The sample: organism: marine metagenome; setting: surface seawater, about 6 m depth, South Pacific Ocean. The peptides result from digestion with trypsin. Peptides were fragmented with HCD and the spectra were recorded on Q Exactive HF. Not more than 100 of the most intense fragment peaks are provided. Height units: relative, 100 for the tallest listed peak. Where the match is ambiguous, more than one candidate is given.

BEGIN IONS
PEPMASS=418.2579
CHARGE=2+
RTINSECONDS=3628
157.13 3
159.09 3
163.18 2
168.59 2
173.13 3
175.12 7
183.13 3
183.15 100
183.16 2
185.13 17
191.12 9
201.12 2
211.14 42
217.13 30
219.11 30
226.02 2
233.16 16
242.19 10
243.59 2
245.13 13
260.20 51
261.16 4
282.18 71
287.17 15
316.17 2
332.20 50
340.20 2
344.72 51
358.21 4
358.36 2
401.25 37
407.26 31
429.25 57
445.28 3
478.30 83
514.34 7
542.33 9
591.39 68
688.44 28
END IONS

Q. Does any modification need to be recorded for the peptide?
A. No modification to report.

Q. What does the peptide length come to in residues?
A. A total of 7 residues.

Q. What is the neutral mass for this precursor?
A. 834.501 Da, calculated as (m/z − 1.00728) × 2.

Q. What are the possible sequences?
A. FPIAFIK, 95%

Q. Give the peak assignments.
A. IA-CO internal 157.13; PI-CO internal 183.15; IA internal 185.13; AF-CO internal 191.12; PI internal 211.14; a2 217.13; AF internal 219.11; FI-CO internal 233.16; y2-H2O 242.19; b2 245.13; y2 260.20; FI internal 261.16; PIA internal 282.18; IAF internal 332.20; b3-H2O 340.20; y6^2 344.72; b3 358.21; a4 401.25; y3 407.26; b4 429.25; IAFI internal 445.28; y4 478.30; PIAFI internal 542.33; y5 591.39; y6 688.44

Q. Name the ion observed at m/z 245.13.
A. m/z 245.13 corresponds to b2, i.e. the first 2 residues (FP), charge 1+.

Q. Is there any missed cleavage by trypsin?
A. No.

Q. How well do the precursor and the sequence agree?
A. Computed m/z 418.2575, giving +1.1 ppm error.

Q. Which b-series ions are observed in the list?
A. b2, b3 and b4.